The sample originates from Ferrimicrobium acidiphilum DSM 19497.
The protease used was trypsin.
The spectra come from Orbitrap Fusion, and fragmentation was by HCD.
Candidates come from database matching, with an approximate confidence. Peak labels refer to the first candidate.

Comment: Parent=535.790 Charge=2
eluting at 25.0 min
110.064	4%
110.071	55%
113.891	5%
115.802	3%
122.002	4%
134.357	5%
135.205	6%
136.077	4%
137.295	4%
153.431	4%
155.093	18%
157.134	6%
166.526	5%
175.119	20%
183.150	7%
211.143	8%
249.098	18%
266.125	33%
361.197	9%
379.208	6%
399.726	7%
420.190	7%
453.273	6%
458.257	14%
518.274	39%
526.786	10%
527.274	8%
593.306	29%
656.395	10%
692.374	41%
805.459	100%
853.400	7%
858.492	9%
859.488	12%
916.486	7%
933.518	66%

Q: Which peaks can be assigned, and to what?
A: 175.119 -> y1 +R, 593.306 -> y5, 692.374 -> y6 +V, 805.459 -> y7 +L, 933.518 -> y8 +Q, 266.125 -> b2 +HQ, 379.208 -> b3 +L, 420.190 -> y3-NH3, 916.486 -> y8-NH3, 458.257 -> y8-H2O²⁺, 249.098 -> b2-NH3, 361.197 -> b3-H2O, 518.274 -> b5-NH3, 526.786 -> parent-H2O²⁺, 527.274 -> parent-NH3²⁺, 110.071 -> imm H

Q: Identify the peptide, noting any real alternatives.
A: HQLVGVFDR
Assignment confidence: confident, 99%
Alternatives: none close

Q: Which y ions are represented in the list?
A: y1, y5, y6, y7 and y8.

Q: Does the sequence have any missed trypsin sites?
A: None.

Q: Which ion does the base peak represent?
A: Identity of m/z 805.459: y7 - the last 7 residues (LVGVFDR), charge 1+.

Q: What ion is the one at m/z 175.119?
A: m/z 175.119, ion y1, the last residue (R), charge 1+.